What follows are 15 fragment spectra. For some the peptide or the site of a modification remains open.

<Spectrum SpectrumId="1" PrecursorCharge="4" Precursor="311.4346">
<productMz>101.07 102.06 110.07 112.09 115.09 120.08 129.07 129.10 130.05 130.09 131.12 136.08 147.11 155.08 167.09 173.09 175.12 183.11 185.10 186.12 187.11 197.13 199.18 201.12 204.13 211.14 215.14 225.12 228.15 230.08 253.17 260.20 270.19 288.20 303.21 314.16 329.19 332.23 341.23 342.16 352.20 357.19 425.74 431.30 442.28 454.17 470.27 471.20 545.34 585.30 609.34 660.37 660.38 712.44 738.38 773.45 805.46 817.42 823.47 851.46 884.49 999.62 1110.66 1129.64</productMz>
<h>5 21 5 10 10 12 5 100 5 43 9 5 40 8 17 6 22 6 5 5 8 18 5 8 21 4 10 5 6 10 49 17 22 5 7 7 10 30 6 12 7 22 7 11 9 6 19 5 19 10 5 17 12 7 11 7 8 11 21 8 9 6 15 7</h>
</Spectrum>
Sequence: LRAEIDNVK(cam)K
Posterior probability: 75%
Labelled peaks: y1 147.11; y2 332.23; y3 431.30; y4 545.34; y5 660.37; y6 773.45; y9 1129.64; b2 270.19; b3 341.23; b4 470.27; y1-H2O 129.10; y1-NH3 130.09; y7-H2O 884.49; b2-NH3 253.17; a4 442.28; internal-RAE 357.19; immonium E 102.06; immonium R-NH3 112.09

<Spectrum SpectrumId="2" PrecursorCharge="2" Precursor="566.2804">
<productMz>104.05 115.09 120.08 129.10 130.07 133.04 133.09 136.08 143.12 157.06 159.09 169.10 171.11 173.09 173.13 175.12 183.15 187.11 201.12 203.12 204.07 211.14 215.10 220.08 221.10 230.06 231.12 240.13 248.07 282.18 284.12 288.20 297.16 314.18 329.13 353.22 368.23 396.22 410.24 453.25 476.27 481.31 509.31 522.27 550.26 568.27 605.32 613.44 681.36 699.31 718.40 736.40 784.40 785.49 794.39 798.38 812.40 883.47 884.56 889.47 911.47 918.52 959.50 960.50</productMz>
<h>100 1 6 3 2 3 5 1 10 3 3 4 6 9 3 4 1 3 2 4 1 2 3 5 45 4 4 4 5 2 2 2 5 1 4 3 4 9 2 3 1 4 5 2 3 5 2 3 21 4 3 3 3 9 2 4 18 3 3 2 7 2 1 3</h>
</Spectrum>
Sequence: LPAAGVGDMVMA
Posterior probability: 99%
Calculated mass: 1130.5464 Da | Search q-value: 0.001
Labelled peaks: y2 221.10; b2 211.14; b3 282.18; b4 353.22; b5 410.24; b6 509.31; b8 681.36; b9 812.40; b10 911.47; b9-H2O 794.39; a2 183.15; a6 481.31; a9 784.40; a10 883.47; internal-PA 169.10; internal-MV-CO 203.12; internal-MV 231.12; internal-PAA 240.13; internal-PAAG 297.16; internal-PAAGV 396.22; internal-PAAGVG 453.25; immonium M 104.05

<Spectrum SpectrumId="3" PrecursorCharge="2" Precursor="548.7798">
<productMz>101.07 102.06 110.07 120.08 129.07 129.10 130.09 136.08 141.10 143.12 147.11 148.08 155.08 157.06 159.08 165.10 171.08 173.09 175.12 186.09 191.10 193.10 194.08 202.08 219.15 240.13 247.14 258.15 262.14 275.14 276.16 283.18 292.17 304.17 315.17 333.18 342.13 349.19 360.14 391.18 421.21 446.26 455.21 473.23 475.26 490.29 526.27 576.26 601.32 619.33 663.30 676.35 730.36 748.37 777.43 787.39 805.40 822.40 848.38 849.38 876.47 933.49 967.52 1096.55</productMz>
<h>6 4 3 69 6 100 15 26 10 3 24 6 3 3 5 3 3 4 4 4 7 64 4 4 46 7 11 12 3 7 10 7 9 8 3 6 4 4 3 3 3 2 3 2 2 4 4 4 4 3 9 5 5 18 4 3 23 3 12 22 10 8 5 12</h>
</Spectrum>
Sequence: YKEE(cam)TIEK
Posterior probability: 30%
Runners-up: YKE(cam)ETIEK (25%); YKEETIE(cam)K (10%); YK(cam)EETIEK (5%)
Labelled peaks, taking the likeliest candidate: y1 147.11; y2 276.16; y4 490.29; y5 676.35; y6 805.40; y7 933.49; b2 292.17; b3 421.21; y1-H2O 129.10; y1-NH3 130.09; y2-H2O 258.15; y6-H2O 787.39; b2-NH3 275.14; parent 1096.55; immonium E 102.06; immonium Y 136.08

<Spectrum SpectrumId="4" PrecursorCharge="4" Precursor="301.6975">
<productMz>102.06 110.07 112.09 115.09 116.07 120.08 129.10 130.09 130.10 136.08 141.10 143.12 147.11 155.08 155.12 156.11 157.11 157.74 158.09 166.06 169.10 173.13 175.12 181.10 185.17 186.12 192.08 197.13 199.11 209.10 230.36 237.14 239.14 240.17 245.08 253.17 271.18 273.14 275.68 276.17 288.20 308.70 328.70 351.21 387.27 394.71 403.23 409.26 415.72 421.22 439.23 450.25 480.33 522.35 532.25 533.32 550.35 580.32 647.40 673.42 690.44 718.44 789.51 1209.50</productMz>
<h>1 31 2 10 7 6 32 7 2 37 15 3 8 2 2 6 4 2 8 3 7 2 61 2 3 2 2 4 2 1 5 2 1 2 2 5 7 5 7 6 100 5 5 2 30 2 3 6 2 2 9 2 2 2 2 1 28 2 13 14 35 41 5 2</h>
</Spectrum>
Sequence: KKVH(cam)PAVVIR
Posterior probability: 60%
Runners-up: K(cam)KVHPAVVIR (10%); KK(cam)VHPAVVIR (5%)
Labelled peaks, taking the likeliest candidate: y1 175.12; y2 288.20; y3 387.27; b2 2+ 129.10; b4 550.35; b4 2+ 275.68; b5 647.40; b6 718.44; b7 2+ 409.26; y1-H2O 157.11; y1-NH3 158.09; y2-NH3 271.18; b2-NH3 240.17; b4-NH3 533.32; b6-NH3 2+ 351.21; a4 522.35; a6 690.44; internal-PA-CO 141.10; internal-PA 169.10; immonium H 110.07; immonium R-NH3 112.09

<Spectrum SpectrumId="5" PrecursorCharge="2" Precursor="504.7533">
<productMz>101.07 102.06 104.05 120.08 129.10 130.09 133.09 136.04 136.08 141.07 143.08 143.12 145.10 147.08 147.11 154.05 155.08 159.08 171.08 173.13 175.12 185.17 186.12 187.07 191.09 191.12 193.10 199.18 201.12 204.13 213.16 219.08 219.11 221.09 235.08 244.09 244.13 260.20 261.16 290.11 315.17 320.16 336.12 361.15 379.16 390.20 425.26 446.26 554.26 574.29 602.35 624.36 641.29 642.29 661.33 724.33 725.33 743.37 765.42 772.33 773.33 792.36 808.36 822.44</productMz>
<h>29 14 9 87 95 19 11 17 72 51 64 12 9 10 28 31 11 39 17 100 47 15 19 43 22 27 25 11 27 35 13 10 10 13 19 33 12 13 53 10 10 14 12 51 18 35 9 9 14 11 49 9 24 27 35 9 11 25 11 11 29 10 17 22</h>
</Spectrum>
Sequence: ADGYVLE(cam)GK
Posterior probability: 60%
Labelled peaks: y1 147.11; y2 204.13; y3 390.20; y5 602.35; y6 765.42; y7 822.44; b2 187.07; b3 244.09; y1-H2O 129.10; y1-NH3 130.09; y2-H2O 186.12; a2 159.08; internal-GYV 320.16; internal-DGY 336.12; immonium Y 136.08

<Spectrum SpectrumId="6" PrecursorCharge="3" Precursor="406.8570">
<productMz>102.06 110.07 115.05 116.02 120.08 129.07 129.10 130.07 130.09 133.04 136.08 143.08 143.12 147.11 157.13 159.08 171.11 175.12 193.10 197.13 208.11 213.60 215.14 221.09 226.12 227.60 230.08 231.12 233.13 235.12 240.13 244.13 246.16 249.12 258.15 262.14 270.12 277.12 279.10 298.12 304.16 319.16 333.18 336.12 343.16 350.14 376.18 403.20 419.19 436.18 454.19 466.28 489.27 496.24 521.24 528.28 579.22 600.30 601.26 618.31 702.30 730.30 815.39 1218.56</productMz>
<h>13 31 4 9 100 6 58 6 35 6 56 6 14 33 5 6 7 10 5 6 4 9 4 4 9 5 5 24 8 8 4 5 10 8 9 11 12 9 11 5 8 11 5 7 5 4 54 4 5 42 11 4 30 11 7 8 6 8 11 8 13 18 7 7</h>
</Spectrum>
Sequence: (fo)-C(cam)KHFELGGDK
Posterior probability: 70%
Labelled peaks: y1 147.11; y2 262.14; y3 319.16; y4 376.18; y5 489.27; y6 618.31; b3 454.19; b3 2+ 227.60; b4 601.26; b5 730.30; y1-H2O 129.10; y1-NH3 130.09; y2-H2O 244.13; y6-H2O 600.30; b3-H2O 436.18; a5 702.30; parent 1218.56; internal-GG 115.05; internal-LG-CO 143.12; internal-LG 171.11; internal-GGD 230.08; internal-FE-CO 249.12; internal-FE 277.12; internal-LGGD 343.16; immonium E 102.06; immonium H 110.07; immonium F 120.08; immonium C(cam) 133.04

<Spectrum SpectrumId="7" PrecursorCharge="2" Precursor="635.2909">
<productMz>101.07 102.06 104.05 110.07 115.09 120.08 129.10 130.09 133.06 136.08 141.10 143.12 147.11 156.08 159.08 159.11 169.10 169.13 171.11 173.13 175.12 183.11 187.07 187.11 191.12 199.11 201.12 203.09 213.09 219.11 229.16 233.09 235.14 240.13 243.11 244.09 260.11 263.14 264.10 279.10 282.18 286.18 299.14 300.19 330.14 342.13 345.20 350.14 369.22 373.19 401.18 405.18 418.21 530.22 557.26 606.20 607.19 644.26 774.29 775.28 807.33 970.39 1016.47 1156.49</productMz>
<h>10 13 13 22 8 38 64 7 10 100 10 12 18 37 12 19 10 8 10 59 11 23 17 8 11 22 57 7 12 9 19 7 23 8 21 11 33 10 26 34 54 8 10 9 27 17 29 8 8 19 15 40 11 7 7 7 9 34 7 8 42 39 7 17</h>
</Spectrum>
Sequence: ISVYYNEASSH
Posterior probability: 99%
Calculated mass: 1268.5673 Da | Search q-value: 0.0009
Labelled peaks: y1 156.08; y2 243.11; y3 330.14; y4 401.18; y5 530.22; y6 644.26; y7 807.33; y8 970.39; y10 1156.49; b2 201.12; b3 300.19; b2-H2O 183.11; b3-H2O 282.18; a2 173.13; internal-AS 159.08; internal-SV-CO 159.11; internal-SV-H2O 169.10; internal-SV 187.11; internal-VY-CO 235.14; internal-NE 244.09; internal-VY 263.14; immonium E 102.06; immonium H 110.07; immonium Y 136.08

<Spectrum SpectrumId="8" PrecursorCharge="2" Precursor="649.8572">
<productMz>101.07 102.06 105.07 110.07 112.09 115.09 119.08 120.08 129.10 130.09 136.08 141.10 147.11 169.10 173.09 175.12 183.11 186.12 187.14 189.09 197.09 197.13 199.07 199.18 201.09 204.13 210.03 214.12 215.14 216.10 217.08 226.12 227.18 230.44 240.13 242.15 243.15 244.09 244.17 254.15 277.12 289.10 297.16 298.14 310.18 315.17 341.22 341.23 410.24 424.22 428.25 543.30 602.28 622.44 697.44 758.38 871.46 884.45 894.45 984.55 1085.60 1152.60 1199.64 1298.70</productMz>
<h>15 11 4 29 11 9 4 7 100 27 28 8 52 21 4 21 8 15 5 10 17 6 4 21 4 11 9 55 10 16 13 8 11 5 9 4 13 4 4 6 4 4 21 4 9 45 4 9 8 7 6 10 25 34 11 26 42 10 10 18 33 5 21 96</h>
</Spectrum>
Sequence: VNTLIRPDGE(cam)K
Posterior probability: 40%
Runners-up: VNTLIRPD(cam)GEK (30%)
Labelled peaks, taking the likeliest candidate: y1 147.11; y5 602.28; y6 758.38; y7 871.46; y8 984.55; y9 1085.60; y9 2+ 543.30; y10 1199.64; b2 214.12; b3 315.17; b4 428.25; b6 697.44; b10 1152.60; y1-H2O 129.10; y1-NH3 130.09; b2-NH3 197.09; b3-H2O 297.16; b3-NH3 298.14; b4-H2O 410.24; a2 186.12; parent 1298.70; internal-TL-CO 187.14; internal-TL-H2O 197.13; internal-LI-CO 199.18; internal-TL 215.14; internal-NT 216.10; internal-LI 227.18; internal-GE(cam) 244.09; immonium R-NH3 112.09

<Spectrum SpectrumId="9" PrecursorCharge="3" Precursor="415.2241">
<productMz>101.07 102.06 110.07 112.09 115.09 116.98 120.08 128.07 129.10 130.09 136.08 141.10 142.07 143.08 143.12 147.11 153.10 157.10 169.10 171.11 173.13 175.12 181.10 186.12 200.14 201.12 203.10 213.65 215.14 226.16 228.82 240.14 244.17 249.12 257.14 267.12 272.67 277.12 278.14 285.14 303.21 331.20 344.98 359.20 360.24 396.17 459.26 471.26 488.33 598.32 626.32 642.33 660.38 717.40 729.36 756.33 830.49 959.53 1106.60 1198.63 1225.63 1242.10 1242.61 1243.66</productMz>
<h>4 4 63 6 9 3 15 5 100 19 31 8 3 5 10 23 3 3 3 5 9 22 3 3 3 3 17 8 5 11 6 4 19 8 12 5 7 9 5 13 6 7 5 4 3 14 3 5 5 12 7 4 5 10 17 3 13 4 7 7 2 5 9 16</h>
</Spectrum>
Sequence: HFELGGDK(cam)KR
Posterior probability: 45%
Runners-up: HFELGGDKK(cam)R (30%)
Labelled peaks, taking the likeliest candidate: y1 175.12; y2 303.21; y3 488.33; y5 660.38; y6 717.40; y6 2+ 359.20; y7 830.49; y8 959.53; y9 1106.60; b2 285.14; b7 756.33; y8-H2O 2+ 471.26; b3-H2O 396.17; a2 257.14; parent 1243.66; immonium E 102.06; immonium H 110.07; immonium R-NH3 112.09; immonium F 120.08

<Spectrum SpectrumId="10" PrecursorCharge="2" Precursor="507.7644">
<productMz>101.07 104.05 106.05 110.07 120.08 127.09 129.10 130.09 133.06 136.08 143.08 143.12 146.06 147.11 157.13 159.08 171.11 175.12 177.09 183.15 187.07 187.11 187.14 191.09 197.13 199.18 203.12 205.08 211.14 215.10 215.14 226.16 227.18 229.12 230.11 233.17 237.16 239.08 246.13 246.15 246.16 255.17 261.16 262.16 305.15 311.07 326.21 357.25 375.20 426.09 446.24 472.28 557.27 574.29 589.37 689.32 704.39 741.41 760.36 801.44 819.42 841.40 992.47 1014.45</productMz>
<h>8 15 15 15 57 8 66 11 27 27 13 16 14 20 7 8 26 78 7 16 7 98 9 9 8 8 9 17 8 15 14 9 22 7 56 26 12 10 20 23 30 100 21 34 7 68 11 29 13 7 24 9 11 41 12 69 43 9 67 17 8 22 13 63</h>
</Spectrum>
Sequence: (fo)-LLADQAEAR
Posterior probability: 85%
Calculated mass: 1013.5142 Da | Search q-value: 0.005
Labelled peaks: y1 175.12; y2 246.16; y3 375.20; y4 446.24; y5 574.29; y6 689.32; y7 760.36; b2 255.17; b3 326.21; y5-NH3 557.27; b2-H2O 237.16; a2 227.18; immonium Q 101.07

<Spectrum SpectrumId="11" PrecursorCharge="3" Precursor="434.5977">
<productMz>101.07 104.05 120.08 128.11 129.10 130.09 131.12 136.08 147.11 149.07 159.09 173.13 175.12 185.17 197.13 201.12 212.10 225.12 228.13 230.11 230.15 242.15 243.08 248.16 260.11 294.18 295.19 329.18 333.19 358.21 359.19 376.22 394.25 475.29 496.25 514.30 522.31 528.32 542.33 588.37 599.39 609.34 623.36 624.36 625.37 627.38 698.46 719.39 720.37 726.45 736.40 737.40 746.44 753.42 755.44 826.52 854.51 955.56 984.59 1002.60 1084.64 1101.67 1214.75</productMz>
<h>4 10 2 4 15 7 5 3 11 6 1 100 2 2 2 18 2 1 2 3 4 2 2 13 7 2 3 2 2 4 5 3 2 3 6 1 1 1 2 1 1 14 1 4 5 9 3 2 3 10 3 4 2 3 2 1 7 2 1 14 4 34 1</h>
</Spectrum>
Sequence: SLVNK(me)GTLVQTK
Posterior probability: 85%
Calculated mass: 1300.7715 Da | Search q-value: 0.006
Labelled peaks: y1 147.11; y2 248.16; y3 376.22; y4 475.29; y5 588.37; y7 746.44; y9 1002.60; y10 1101.67; y11 1214.75; b2 201.12; y1-H2O 129.10; y1-NH3 130.09; y2-H2O 230.15; y3-H2O 358.21; y3-NH3 359.19; y9-H2O 984.59; y10-NH3 1084.64; y10-H2O 2+ 542.33; a2 173.13; internal-QT-H2O 212.10; internal-VQ 228.13; internal-QT 230.11; internal-VQT 329.18; immonium Q 101.07

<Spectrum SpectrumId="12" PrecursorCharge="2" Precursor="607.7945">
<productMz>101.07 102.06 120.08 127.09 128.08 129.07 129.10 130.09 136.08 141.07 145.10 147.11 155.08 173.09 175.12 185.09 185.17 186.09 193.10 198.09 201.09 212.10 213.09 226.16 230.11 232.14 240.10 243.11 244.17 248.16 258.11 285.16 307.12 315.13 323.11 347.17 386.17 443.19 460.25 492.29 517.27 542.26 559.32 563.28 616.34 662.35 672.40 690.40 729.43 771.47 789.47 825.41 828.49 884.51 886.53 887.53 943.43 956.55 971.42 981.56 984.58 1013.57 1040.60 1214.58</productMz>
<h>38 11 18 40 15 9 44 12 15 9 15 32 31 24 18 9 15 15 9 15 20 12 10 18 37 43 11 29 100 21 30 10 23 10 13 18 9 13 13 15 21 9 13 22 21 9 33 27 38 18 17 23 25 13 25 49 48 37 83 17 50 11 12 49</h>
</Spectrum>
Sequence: AGNFYVPAEPK plus a sodium ion in place of a proton (+21.982 Da), site not determined
Posterior probability: 90%
Labelled peaks: y1 147.11; y2 244.17; y5 563.28; y6 662.35; y7 825.41; b2 129.07; b3 243.11; b9 971.42; y1-H2O 129.10; y1-NH3 130.09; y2-H2O 226.16; a2 101.07; a9 943.43; parent 1214.58; immonium F 120.08; immonium Y 136.08

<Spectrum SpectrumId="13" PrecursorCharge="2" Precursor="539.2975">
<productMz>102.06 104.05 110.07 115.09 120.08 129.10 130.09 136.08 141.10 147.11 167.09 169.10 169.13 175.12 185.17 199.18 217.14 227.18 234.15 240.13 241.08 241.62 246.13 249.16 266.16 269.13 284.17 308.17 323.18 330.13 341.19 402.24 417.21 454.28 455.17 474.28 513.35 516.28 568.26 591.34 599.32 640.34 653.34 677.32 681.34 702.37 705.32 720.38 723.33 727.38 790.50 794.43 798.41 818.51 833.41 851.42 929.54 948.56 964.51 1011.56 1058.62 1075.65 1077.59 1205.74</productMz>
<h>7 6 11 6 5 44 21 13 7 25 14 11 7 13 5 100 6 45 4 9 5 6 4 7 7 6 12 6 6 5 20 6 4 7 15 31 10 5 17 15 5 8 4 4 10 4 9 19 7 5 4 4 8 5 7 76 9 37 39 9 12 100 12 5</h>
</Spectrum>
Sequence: ILMEH(cam)IHK
Posterior probability: 45%
Runners-up: ILMEHIH(cam)K (25%)
Labelled peaks, taking the likeliest candidate: y1 147.11; y2 284.17; y4 591.34; y5 720.38; y6 851.42; y7 964.51; b2 227.18; b5 681.34; b6 794.43; y1-H2O 129.10; y1-NH3 130.09; y2-H2O 266.16; y5-H2O 702.37; y6-H2O 833.41; y6-H2O 2+ 417.21; a2 199.18; a5 653.34; parent 1077.59; internal-H(cam)I 308.17; internal-MEH(cam) 455.17; internal-LMEH(cam) 568.26; immonium E 102.06; immonium M 104.05; immonium H 110.07

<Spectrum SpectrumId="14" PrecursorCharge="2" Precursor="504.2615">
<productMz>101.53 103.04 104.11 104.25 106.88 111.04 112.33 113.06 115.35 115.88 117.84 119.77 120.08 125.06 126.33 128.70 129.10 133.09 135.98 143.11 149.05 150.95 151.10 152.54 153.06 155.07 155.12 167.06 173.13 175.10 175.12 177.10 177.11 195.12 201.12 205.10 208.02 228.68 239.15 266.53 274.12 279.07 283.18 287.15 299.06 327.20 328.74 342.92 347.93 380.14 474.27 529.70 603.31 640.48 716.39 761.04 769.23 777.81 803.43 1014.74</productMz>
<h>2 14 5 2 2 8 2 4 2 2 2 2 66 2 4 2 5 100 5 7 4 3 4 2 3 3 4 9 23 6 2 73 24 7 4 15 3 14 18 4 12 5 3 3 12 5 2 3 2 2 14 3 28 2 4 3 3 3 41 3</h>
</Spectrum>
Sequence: GFSLEE(cam)LR
Posterior probability: 70%
Labelled peaks: y1 175.12; y3 474.27; y4 603.31; y5 716.39; y6 803.43; b2 205.10; b3-H2O 274.12; a2 177.10; internal-SL-CO 173.13; internal-SL 201.12; immonium F 120.08

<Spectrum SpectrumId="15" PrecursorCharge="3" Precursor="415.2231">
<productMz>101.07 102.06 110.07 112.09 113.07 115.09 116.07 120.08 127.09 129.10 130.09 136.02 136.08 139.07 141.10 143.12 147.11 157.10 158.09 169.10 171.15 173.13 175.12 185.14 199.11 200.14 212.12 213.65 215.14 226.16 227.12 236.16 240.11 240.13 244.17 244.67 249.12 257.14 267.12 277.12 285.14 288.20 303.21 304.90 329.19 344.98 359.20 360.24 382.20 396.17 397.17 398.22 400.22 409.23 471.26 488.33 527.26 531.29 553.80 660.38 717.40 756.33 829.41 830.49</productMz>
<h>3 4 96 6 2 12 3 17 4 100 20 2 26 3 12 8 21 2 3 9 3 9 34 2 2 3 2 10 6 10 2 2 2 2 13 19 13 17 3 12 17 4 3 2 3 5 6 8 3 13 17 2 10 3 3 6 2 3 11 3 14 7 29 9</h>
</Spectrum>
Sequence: HFELGGDKK(cam)R
Posterior probability: 50%
Runners-up: HFELGGDK(cam)KR (25%)
Labelled peaks, taking the likeliest candidate: y1 175.12; y2 360.24; y3 488.33; y3 2+ 244.67; y5 660.38; y6 717.40; y6 2+ 359.20; y7 830.49; y9 2+ 553.80; b2 285.14; b4 527.26; b7 756.33; y1-NH3 158.09; y3-NH3 2+ 236.16; y8-H2O 2+ 471.26; b3-H2O 396.17; a2 257.14; internal-FE-CO 249.12; internal-FE 277.12; immonium E 102.06; immonium H 110.07; immonium R-NH3 112.09; immonium F 120.08

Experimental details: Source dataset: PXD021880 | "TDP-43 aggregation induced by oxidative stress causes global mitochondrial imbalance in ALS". Origin (species): Mus musculus. Digestion protease: trypsin. MS/MS acquired on Q Exactive HF. Where isotope peaks gave a fragment's charge, it was converted to its singly charged m/z.